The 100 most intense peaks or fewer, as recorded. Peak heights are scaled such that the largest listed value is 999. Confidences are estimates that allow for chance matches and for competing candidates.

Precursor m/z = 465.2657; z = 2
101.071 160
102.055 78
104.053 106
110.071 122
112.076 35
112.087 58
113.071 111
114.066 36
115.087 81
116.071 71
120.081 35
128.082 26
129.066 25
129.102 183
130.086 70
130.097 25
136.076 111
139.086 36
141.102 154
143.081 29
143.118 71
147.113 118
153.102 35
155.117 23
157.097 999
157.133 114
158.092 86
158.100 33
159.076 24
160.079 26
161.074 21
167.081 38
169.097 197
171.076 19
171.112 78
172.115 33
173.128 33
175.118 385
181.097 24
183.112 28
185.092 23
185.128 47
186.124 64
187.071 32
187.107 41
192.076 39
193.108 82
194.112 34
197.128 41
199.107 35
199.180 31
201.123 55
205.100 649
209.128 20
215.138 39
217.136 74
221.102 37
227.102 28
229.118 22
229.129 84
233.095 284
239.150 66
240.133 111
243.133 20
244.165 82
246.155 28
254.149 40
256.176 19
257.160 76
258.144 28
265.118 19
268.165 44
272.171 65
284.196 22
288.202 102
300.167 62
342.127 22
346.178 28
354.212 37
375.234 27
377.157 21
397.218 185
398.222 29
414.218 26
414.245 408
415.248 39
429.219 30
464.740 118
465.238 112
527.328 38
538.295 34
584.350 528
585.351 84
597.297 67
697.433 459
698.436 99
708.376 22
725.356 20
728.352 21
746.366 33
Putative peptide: TMIGLPAAR
Match confidence: firm
Precursor error: +0.5 ppm
Cleavages seen: 6 of 8
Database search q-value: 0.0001
Measured neutral mass: 928.517 Da
Fragment annotation:
imm(M) 104.053
imm(R-17) 112.087
y1-17 158.092
y1 175.118
a2 205.100
y2-17 229.129
b2 233.095
int PAA 240.133
y2 246.155
int GLP 268.165
int IGL 284.196
y3-17 300.167
b3 346.178
y4-17 397.218
y4-17 iso1 398.222
y4 414.245
y4 iso1 415.248
y5 527.328
y6 584.350
y6 iso1 585.351
y7 697.433
y7 iso1 698.436
Likely co-fragmented peptide: VRPEDAGEYTVR (3+, m/z 464.57): b2 256.176, y3 375.234, y4 538.295, b5 597.297, b7 725.356

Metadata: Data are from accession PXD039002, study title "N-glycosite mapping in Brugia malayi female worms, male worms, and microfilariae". organism=Brugia malayi. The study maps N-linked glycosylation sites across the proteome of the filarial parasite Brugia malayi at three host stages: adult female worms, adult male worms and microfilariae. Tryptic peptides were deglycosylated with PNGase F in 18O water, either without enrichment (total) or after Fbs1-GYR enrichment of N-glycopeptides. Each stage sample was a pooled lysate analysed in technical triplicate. Experimental condition: material: whole worms; time: adult male; treatment: PNGase F deglycosylation in 18O water; extract: total tryptic peptides (no enrichment). Peptides were generated by digestion with trypsin. Spectrometer: Q Exactive.